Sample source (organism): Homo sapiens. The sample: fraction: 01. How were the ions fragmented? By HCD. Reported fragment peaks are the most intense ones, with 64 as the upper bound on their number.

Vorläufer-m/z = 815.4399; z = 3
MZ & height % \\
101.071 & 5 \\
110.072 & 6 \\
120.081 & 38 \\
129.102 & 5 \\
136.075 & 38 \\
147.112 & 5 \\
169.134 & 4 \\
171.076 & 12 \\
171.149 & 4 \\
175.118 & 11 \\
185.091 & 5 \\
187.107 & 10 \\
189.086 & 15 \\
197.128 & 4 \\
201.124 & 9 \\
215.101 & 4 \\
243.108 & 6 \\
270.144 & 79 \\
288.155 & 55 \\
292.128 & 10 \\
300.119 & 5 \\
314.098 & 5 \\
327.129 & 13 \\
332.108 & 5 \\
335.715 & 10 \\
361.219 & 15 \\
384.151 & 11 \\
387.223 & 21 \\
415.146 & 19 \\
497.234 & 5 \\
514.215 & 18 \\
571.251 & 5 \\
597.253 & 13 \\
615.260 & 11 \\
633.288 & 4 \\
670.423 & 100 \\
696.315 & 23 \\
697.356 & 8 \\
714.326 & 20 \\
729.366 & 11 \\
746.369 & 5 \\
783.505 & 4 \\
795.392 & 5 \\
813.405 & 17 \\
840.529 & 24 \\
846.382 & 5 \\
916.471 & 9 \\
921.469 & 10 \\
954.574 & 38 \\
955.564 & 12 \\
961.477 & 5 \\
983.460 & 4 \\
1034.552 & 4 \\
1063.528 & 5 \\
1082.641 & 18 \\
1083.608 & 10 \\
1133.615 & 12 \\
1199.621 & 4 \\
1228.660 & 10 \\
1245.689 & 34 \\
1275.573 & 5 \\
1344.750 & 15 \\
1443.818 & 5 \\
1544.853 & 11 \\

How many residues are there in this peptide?
Length: 23 residues.

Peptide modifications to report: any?
No reportable modification.

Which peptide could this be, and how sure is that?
{"STVVPSDDVTVVYQNGLPVISVR": 0.99}

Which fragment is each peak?
m/z 175.118: y1
m/z 361.219: y3
m/z 670.423: y6
m/z 335.715: y6^2
m/z 783.505: y7
m/z 840.529: y8
m/z 954.574: y9
m/z 1082.641: y10
m/z 1245.689: y11
m/z 1344.750: y12
m/z 1443.818: y13
m/z 189.086: b2
m/z 288.155: b3
m/z 387.223: b4
m/z 1199.621: b12
m/z 1228.660: y11-NH3
m/z 171.076: b2-H2O
m/z 270.144: b3-H2O
m/z 983.460: b10-H2O
m/z 169.134: VP-CO internal
m/z 185.091: PS internal
m/z 187.107: SV internal
m/z 197.128: VP internal
m/z 201.124: TV internal
m/z 215.101: DV internal
m/z 243.108: QN internal
m/z 292.128: YQ internal
m/z 300.119: PSD internal
m/z 415.146: PSDD internal
m/z 514.215: PSDDV internal
m/z 615.260: PSDDVT internal
m/z 101.071: imm. Q
m/z 136.075: imm. Y